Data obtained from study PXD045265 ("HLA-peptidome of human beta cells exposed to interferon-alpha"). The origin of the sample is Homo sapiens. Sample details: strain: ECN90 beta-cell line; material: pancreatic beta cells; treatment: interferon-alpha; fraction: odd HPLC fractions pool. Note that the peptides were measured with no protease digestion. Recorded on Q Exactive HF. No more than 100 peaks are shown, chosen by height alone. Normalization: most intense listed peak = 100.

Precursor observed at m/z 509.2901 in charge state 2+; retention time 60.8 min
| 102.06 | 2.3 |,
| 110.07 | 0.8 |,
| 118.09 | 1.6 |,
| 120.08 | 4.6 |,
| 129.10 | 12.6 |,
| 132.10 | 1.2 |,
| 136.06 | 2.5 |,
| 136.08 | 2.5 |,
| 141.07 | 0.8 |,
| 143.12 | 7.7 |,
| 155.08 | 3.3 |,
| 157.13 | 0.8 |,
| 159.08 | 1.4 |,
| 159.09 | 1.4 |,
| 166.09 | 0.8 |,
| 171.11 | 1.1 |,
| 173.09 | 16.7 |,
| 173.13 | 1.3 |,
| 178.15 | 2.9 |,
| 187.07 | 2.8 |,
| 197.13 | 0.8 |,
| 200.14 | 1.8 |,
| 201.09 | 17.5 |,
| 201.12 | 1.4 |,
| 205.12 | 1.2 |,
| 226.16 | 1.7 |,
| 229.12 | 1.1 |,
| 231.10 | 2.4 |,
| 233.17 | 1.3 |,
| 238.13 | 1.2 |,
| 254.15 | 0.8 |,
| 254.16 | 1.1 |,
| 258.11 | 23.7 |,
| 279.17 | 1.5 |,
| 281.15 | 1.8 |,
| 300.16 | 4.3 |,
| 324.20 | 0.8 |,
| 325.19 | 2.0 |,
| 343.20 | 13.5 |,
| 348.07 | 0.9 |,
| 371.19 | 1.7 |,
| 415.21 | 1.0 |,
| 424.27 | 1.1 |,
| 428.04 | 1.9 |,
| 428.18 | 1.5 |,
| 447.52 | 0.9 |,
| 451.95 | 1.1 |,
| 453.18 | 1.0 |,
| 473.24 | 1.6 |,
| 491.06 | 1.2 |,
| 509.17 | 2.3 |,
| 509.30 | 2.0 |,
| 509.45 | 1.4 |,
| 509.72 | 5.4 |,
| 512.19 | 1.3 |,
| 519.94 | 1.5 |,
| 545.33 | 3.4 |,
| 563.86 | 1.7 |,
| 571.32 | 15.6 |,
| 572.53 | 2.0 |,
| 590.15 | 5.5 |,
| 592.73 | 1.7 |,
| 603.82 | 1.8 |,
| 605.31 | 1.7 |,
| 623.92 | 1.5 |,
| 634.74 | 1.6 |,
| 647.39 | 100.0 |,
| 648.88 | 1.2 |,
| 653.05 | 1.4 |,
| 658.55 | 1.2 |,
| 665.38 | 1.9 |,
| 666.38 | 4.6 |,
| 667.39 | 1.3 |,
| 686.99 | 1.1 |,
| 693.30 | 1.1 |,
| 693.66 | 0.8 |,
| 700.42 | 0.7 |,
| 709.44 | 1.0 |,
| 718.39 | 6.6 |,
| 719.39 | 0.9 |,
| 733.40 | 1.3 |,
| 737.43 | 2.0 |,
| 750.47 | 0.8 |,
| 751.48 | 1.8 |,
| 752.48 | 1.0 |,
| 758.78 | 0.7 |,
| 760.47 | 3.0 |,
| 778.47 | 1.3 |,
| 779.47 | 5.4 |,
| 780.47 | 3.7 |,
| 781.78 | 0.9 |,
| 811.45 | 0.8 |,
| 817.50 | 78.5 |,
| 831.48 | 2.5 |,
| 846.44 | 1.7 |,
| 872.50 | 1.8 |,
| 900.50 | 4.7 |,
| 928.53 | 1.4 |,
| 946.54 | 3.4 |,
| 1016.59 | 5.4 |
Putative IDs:
1. AEGIPRIYV 0.99
Modifications: none
Molecular formula: C47H76N12O13
Theoretical neutral mass: 1016.5655 Da
Explained intensity: 65%
Bond coverage: 6 of 8
Observed mass: 1016.566 Da
Order not fixed by the main ion series: P5-I7
Ion assignments:
102.06 Imm-E
118.09 y1+
136.08 Imm-Y
143.12 internal-GI-CO
159.08 internal-EG-CO
171.11 internal-GI
173.09 a2+
187.07 internal-EG
201.09 b2+
254.16 internal-PR
258.11 b3+
281.15 y2+
300.16 internal-EGI
324.20 y5++
343.20 a4+
371.19 b4+
424.27 internal-GIPR
647.39 y5+
709.44 a7+
737.43 b7+
760.47 y6+
817.50 y7+
872.50 a8+
900.50 b8+
928.53 y8-H2O+
946.54 y8+